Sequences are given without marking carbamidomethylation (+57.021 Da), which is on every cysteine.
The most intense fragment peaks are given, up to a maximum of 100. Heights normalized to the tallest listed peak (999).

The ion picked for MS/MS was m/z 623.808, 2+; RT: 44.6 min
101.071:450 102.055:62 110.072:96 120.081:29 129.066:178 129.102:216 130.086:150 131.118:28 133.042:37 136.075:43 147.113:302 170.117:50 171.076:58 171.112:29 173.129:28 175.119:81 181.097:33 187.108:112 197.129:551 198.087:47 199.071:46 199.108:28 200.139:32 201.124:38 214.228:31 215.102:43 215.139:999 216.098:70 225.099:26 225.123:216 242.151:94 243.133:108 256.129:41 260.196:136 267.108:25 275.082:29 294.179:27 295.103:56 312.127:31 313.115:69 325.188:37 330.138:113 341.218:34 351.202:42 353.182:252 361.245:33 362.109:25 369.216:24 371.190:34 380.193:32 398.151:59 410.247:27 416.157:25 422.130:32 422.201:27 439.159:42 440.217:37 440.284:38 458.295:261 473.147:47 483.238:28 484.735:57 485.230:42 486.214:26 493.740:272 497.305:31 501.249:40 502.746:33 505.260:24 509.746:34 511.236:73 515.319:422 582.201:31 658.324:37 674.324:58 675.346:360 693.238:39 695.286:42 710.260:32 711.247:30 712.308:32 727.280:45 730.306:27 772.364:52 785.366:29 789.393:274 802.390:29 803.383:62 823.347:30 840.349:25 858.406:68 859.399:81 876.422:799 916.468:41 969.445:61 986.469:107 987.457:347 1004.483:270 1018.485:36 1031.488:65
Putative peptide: EIQSNCGPTIK
Est. probability: 99%
Other possibilities: none close
Explained intensity: 69%; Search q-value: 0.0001; Source protein: Serine hydroxymethyltransferase (DPMN_026357, A0A9D4RE75); Precursor neutral mass: 1245.601 Da; Order not shown by the fragments: E1-I2
Ions assigned: 101.071 (Q immonium), 102.055 (a1), 129.102 (y1-18), 130.086 (y1-17), 133.042 (C(cam) immonium), 147.113 (y1), 171.112 (int(PT-28)), 181.097 (int(PT-18)), 198.087 (int(QS-18)), 199.108 (int(PT)), 215.139 (a2), 216.098 (int(QS)), 225.123 (b2-18), 242.151 (int(IQ)), 243.133 (b2), 256.129 (int(GPT)), 260.196 (y2), 275.082 (int(NC)), 330.138 (int(QSN)), 353.182 (b3-18), 361.245 (y3), 362.109 (int(SNC)), 369.216 (int(GPTI)), 371.190 (b3), 416.157 (int(CGPT)), 440.217 (b4-18), 440.284 (y4-18), 458.295 (y4), 493.740 (y9-18(2+)), 497.305 (y5-18), 502.746 (y9(2+)), 515.319 (y5), 658.324 (y6-17), 675.346 (y6), 772.364 (y7-17), 789.393 (y7), 858.406 (y8-18), 859.399 (y8-17), 876.422 (y8), 986.469 (y9-18), 987.457 (y9-17), 1004.483 (y9)

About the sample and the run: The sample under study is from Dreissena rostriformis bugensis. Digestion protease: trypsin. Instrument of acquisition: Q Exactive HF-X.